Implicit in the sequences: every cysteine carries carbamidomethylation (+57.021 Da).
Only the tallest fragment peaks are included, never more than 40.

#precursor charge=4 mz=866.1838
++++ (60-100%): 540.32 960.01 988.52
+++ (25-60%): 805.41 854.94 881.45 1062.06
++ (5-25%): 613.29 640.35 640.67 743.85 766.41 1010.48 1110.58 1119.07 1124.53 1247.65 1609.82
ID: IRVGNPEDENTNFGPLVSFQHMESVLGYIAK, fairly high
Modified residues: none
Molecular formula: C154H237N41O48S
Theoretical neutral mass: 3460.7085 Da
Error: -0.7 ppm
Explained intensity: 99%
Bonds covered: 13 of 30
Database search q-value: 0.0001
Protein's organism: Pseudomonas putida
Neutral mass: 3460.706 Da
What each peak is: b5 540.32, b11^2 613.29, y17^3 640.35, b13^2 743.85, b7 766.41, y14^2 805.41, y15^2 854.94, b8 881.45, y17^2 960.01, y18^2 988.52, b9 1010.48, y19^2 1062.06, y10 1110.58, y20^2 1119.07, b10 1124.53, y11 1247.65, y14 1609.82

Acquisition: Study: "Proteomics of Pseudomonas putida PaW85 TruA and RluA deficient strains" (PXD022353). Sample species: Pseudomonas putida KT2440. Experimental condition: strain: PaW85 (KT2440 isogenic); material: whole cells; genotype: truA deletion; medium: M9 glucose + casamino acids; time: mid-log phase. Peptides were produced with trypsin as the protease. The measurements were made on LTQ Orbitrap XL.